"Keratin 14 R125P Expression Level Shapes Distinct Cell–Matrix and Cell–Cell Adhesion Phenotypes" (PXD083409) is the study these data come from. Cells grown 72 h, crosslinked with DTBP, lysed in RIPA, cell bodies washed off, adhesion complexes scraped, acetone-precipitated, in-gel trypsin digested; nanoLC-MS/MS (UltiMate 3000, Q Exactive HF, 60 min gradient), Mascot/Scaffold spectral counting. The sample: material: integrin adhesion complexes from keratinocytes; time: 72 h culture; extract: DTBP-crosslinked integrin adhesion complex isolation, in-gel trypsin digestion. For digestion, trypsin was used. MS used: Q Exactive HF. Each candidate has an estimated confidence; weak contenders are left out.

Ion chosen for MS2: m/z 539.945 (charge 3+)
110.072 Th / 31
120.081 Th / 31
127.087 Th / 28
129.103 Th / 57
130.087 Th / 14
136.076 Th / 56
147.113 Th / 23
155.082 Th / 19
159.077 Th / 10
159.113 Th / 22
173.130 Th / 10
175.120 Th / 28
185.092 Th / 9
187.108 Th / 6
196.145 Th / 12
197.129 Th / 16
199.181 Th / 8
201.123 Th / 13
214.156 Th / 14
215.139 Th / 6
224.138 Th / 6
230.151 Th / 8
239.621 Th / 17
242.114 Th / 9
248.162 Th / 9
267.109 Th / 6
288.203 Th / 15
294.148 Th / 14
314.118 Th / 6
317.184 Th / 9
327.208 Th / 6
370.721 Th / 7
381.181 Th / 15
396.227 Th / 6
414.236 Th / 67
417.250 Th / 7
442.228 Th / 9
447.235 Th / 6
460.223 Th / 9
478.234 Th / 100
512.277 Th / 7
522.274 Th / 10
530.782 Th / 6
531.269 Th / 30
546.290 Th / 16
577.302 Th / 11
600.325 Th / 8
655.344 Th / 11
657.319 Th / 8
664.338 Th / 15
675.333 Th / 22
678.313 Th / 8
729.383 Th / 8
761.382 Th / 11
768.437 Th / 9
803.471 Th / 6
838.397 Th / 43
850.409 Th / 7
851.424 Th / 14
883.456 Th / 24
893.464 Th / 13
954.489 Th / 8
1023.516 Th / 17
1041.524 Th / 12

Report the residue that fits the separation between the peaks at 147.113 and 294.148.
A gap of 147.035 fits methionine (M) with oxidation, residue mass 147.035.

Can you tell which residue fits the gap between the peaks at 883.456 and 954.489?
Gap of 71.033 observed, consistent with residue mass 71.037 for alanine (A).

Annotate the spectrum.
y1 +K = 147.113, y2 +M[+15.9949] = 294.148, y3 +S = 381.181, y4 +P = 478.234, y4 2+ = 239.621, y5 +V = 577.302, y6 +S = 664.338, b2 +GP = 155.082, b3 +S = 242.114, b7 = 655.344, b9 +LD = 883.456, b9 2+ = 442.228, b10 +A = 954.489, b11 +S = 1041.524, y1-H2O = 129.103, y1-NH3 = 130.087, y2-CH4SO = 230.151, y3-CH4SO = 317.184, y4-CH4SO = 414.236, y4-H2O = 460.223, b11-H2O = 1023.516, a2 = 127.087

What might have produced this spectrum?
GPSLKGDLDASVPSM[+15.9949]K, 0.99

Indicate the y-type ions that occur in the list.
y1, y2, y3, y4, y5 and y6.

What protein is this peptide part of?
Neuroblast differentiation-associated protein AHNAK (AHNAK, Q09666), residues 5308 to 5323.

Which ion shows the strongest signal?
The ion y4 gives the peak at m/z 478.234; it corresponds to the last 4 residues (PSMK), charge 1+.

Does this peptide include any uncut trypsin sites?
Number missed: 1, directly after K5.